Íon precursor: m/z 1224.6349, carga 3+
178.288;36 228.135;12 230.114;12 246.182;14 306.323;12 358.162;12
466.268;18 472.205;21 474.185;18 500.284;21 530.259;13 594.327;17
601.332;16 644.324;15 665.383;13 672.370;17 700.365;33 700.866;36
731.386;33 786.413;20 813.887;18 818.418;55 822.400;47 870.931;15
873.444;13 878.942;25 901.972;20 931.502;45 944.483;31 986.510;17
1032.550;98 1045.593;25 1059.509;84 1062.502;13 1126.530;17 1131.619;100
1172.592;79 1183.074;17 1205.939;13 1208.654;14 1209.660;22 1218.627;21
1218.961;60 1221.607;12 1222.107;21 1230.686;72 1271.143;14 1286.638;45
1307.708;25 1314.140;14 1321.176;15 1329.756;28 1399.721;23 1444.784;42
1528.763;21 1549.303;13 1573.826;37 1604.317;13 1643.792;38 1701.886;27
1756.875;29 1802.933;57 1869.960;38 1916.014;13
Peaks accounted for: 246.182 is y_2 | 466.268 is y_4 | 594.327 is y_5 | 731.386 is y_6 | 818.418 is y_7 | 931.502 is y_8 | 1032.550 is y_9 | 1131.619 is y_10 | 1230.686 is y_11 | 1329.756 is y_12 | 665.383 is y_12^2+ | 1444.784 is y_13 | 1573.826 is y_14 | 1701.886 is y_15 | 1802.933 is y_16 | 901.972 is y_16^2+ | 1916.014 is y_17 | 500.284 is b_4 | 601.332 is b_5 | 672.370 is b_6 | 786.413 is b_7 | 873.444 is b_8 | 944.483 is b_9 | 1059.509 is b_10 | 530.259 is b_10^2+ | 1172.592 is b_11 | 1286.638 is b_12 | 1399.721 is b_13 | 700.365 is b_13^2+ | 1528.763 is b_14 | 1643.792 is b_15 | 822.400 is b_15^2+ | 1756.875 is b_16 | 878.942 is b_16^2+ | 1869.960 is b_17 | 1221.607 is b_22^2+ | 1271.143 is b_23^2+ | 813.887 is b_15-NH3^2+ | 1218.627 is precursor-H2O^3+ | 1218.961 is precursor-NH3^3+ | 228.135 is internal-IN | 230.114 is internal-TQ | 358.162 is internal-LED | 472.205 is internal-NLED | 474.185 is internal-TQED | 700.866 is b_13^2+ isotope | 1222.107 is b_22^2+ isotope
Possible sequences:
* RTEITANSADINLEDLITQEDVVVTLSHQGYVK, very strong
Modified residues: none | Molecular formula: C158H259N43O57 | Theoretical neutral mass: 3670.8690 Da | Precursor mass error: +3.8 ppm | Explained intensity: 84% | Cleavages seen: 27 of 32 | From protein: DNA gyrase subunit A (gyrA, P0AES4) | Organism: Escherichia coli | Neutral mass: 3670.883 Da | Order not shown by the fragments: R1-I4, G30-Y31, V32-K33

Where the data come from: Organism(s): Escherichia coli. The sample: fraction: peptide SEC fraction 5. Proteins were subjected to digestion with trypsin. Tandem mass spectra were obtained on Orbitrap Fusion Lumos by means of HCD fragmentation.